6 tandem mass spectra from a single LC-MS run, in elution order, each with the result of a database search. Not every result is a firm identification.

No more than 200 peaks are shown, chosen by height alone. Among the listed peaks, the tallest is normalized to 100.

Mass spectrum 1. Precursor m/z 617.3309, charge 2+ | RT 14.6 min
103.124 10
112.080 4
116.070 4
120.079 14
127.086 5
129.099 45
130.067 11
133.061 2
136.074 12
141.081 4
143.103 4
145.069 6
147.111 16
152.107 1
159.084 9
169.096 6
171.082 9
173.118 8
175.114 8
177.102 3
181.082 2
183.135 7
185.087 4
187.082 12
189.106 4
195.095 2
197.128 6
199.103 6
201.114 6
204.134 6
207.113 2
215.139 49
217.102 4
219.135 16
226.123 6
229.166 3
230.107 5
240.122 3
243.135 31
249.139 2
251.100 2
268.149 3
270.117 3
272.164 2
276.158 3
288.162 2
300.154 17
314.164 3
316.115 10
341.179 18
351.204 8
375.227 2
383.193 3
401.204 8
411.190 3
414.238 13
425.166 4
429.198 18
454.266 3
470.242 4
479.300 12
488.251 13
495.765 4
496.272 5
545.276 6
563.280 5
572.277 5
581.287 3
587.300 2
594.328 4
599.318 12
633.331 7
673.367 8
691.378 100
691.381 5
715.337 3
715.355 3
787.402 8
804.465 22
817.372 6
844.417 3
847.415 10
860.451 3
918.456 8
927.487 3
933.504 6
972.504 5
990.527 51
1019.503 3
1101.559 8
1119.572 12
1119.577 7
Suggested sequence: LEGEIPDKFGK as its M+1 isotope (99%)
Assigned peaks:
120.08  imm. F
147.11  y1
204.13  y2
215.14  a2
243.14  b2
272.16  a3
300.15  b3
316.12  internal EGE
341.18  internal PDK
351.20  y3
401.20  a4
411.19  b4-H2O
429.20  b4
454.27  internal IPDK
479.30  y4
488.25  internal PDKF
495.77  y9++
496.27  y9++ iso1
545.28  internal PDKFG
594.33  y5
673.37  y6-H2O
691.38  y6
804.47  y7
933.50  y8
972.50  y9-H2O
990.53  y9
1101.56  y10-H2O
1119.57  y10

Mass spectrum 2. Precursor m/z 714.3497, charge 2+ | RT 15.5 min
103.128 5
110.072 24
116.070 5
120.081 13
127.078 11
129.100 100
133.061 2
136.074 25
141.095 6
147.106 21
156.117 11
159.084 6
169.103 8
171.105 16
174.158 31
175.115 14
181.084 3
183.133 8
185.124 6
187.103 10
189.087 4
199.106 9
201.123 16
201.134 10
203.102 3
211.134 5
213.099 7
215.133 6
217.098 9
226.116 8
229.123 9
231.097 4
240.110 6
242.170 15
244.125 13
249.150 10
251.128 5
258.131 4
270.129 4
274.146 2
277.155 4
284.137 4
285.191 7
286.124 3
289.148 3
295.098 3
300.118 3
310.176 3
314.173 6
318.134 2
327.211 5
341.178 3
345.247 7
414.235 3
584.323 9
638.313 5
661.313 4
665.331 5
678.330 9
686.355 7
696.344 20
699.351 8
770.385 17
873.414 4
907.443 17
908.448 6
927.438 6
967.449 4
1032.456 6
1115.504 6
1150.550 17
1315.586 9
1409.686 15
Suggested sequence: YLNQHADYFVR as its M+2 isotope (55%); YLN[+0.9840]QHADYFVR as its M+1 isotope (25%); YLNQ[+0.9840]HADYFVR as its M+1 isotope (5%)
The extra dalton could be deamidation or an isotope peak.
Assigned peaks, taking the likeliest candidate:
110.07  imm. H
120.08  imm. F
136.07  imm. Y
175.12  y1
277.16  b2
341.18  y5-H2O++
584.32  y4
638.31  b5-H2O
699.35  y5
770.39  y6
907.44  y7
908.45  y7 iso1

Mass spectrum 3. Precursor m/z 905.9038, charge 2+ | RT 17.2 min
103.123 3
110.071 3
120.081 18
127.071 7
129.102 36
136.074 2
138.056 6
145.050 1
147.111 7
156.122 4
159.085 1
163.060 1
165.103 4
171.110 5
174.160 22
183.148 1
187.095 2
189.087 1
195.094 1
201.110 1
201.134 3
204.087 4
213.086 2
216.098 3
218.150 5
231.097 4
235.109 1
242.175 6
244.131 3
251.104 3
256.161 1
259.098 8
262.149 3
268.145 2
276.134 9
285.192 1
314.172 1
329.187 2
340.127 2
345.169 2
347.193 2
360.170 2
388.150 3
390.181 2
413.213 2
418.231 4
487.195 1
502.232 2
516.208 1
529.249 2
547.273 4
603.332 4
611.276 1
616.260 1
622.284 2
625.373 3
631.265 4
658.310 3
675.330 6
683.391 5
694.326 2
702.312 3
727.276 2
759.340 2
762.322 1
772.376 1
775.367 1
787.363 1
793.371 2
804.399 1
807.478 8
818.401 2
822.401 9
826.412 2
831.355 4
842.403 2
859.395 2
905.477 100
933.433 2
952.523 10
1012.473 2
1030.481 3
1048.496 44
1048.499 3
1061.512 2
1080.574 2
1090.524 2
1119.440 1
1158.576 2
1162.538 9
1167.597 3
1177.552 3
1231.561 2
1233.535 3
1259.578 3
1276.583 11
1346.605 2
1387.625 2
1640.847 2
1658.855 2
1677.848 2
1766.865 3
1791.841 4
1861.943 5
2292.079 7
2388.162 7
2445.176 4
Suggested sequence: EEFQNNPEFQEAEAK as its M+1 isotope (99%)
Assigned peaks:
120.08  imm. F
129.10  y1-H2O
147.11  y1
218.15  y2
231.10  a2
347.19  y3
388.15  b3-H2O
390.18  internal FQN
418.23  y4
502.23  internal PEFQ
516.21  b4-H2O
547.27  y5
658.31  y6-NH3
675.33  y6
702.31  internal PEFQEA
822.40  y7
933.43  y8-H2O
1030.48  y9-H2O
1048.50  y9
1162.54  y10
1276.58  y11
1387.63  y12-NH3

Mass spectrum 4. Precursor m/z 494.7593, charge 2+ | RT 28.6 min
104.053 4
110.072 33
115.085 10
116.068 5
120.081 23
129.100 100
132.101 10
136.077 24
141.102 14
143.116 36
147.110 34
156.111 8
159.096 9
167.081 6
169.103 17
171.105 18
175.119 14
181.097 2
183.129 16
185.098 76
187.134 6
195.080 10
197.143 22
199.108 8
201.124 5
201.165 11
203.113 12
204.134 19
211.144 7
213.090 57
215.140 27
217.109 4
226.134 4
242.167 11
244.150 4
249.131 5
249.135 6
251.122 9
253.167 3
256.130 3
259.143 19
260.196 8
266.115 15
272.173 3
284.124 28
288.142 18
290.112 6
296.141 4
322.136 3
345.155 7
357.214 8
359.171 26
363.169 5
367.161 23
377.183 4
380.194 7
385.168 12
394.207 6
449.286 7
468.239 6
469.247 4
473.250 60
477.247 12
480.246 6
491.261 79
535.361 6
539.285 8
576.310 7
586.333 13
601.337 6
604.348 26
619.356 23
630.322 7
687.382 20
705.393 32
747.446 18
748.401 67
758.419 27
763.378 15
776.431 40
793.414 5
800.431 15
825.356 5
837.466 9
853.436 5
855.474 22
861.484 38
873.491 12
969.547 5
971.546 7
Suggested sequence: DPATLPW[+3.9949]GK (90%)
Assigned peaks:
195.08  b2-H2O
204.13  y2
213.09  b2
256.13  a3
266.12  b3-H2O
284.12  b3
345.16  internal PW[+3.9949]G
367.16  b4-H2O
377.18  y3-NH3
385.17  b4
394.21  y3
473.25  y4-H2O
480.25  b5-H2O
491.26  y4
604.35  y5
687.38  y6-H2O
705.39  y6
758.42  y7-H2O
776.43  y7
855.47  y8-H2O
873.49  y8

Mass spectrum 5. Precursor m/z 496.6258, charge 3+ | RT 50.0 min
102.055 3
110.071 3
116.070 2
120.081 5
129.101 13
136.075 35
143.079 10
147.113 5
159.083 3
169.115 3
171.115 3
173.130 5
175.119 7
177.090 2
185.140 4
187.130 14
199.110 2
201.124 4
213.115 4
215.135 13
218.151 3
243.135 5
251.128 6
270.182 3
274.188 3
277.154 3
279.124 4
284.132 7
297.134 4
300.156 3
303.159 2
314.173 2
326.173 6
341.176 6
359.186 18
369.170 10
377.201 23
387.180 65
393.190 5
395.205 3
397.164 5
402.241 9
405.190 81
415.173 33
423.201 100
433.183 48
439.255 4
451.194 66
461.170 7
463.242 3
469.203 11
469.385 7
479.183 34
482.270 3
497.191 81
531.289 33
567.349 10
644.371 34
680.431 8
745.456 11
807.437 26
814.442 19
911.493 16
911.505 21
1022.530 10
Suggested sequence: LKDPLLYLEQVR as its M+1 isotope (99%)
Assigned peaks:
102.06  imm. E
136.08  imm. Y
175.12  y1
274.19  y2
314.17  y5-NH3++
402.24  y3
531.29  y4
567.35  b5
644.37  y5
680.43  b6
807.44  y6

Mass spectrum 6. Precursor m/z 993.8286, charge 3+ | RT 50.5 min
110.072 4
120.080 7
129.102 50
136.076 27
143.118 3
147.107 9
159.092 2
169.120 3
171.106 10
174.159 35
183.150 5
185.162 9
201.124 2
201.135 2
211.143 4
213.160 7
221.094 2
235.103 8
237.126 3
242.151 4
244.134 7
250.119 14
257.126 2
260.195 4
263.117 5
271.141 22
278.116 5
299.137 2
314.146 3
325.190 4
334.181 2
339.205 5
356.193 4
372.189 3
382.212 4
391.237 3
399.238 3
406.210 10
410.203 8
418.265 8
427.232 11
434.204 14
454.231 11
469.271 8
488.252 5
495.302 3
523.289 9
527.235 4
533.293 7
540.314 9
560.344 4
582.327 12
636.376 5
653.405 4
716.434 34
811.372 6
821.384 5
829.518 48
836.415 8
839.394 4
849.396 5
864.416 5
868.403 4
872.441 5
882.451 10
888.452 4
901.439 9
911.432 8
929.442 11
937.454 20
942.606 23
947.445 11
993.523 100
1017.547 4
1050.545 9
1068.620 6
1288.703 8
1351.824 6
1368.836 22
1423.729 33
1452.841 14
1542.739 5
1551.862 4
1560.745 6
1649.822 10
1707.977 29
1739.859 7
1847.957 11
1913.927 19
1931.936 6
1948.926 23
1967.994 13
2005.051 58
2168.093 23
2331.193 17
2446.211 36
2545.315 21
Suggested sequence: GVNYVDYYPLQDKPYLITTSDDGTIK as its M+1 isotope (90%)
Assigned peaks:
129.10  a2
136.08  imm. Y
201.12  y4-NH3++
260.20  y2
271.14  b3
339.21  internal PLQ
372.19  internal QDK
406.21  a4
418.27  y4
434.20  b4
454.23  internal PLQD
533.29  y5
582.33  internal PLQDK
811.37  b7
836.42  y8
937.45  y9
1050.55  y10
1423.73  y13
1551.86  y14
1649.82  y15-NH3
2005.05  y18
2168.09  y19
2331.19  b20
2446.21  b21
2545.32  y22

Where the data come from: Protein digestion was performed with trypsin.